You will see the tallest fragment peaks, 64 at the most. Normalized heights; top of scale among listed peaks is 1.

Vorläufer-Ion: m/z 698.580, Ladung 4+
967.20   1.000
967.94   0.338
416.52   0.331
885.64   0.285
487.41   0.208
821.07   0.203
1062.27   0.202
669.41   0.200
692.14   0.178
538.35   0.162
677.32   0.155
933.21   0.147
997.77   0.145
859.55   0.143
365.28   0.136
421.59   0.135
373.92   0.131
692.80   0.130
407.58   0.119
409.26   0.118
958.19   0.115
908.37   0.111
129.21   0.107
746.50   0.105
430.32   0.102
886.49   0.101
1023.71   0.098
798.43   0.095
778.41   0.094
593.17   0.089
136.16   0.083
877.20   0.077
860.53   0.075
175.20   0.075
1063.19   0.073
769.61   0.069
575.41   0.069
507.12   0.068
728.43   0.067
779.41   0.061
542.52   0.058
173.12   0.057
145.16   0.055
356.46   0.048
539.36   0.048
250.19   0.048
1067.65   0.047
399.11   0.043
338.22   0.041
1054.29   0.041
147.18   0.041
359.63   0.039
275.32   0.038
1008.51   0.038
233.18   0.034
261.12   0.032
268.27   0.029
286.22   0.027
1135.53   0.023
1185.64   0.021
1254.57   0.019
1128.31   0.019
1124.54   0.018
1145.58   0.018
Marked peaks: 175.20 -> y1, 338.22 -> y2, 409.26 -> y3, 538.35 -> y4, 669.41 -> y5, 798.43 -> y6, 1254.57 -> y10, 821.07 -> y13^2, 885.64 -> y14^2, 967.20 -> y15^2, 1023.71 -> y16^2, 746.50 -> b6, 373.92 -> b6^2, 859.55 -> b7, 430.32 -> b7^2, 769.61 -> b12^2, 933.21 -> b15^2, 997.77 -> b16^2, 1062.27 -> b17^2, 958.19 -> y15-H2O^2, 268.27 -> b2-NH3, 365.28 -> b3-NH3, 728.43 -> b6-H2O, 136.16 -> immonium Y, 539.36 -> y4 13C, 860.53 -> b7 13C
Rank 1: KRPYNSIYETREPTEEEMEAYR
Probability: 0.99
Other candidates: none close
Modifications: none
Elemental formula: C120H183N33O42S
Neutral mass: 2790.291 Da
Stretches of unproven order: K1-S6, T10-E12, P13-E15

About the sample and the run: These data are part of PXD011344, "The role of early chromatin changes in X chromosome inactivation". This sample is of Mus musculus origin. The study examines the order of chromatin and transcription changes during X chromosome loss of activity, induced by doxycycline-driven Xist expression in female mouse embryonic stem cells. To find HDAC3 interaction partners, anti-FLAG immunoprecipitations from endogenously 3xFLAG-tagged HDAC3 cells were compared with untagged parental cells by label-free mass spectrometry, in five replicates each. Sample conditions: strain: TX1072 female embryonic stem cell line or derived clone; material: embryonic stem cell nuclear extract; extract: anti-FLAG immunoprecipitation, on-bead digest. Digestion was done with trypsin. For these measurements the instrument was Orbitrap Fusion and fragmentation was done by HCD. Fragment m/z values are accurate only to about 0.5.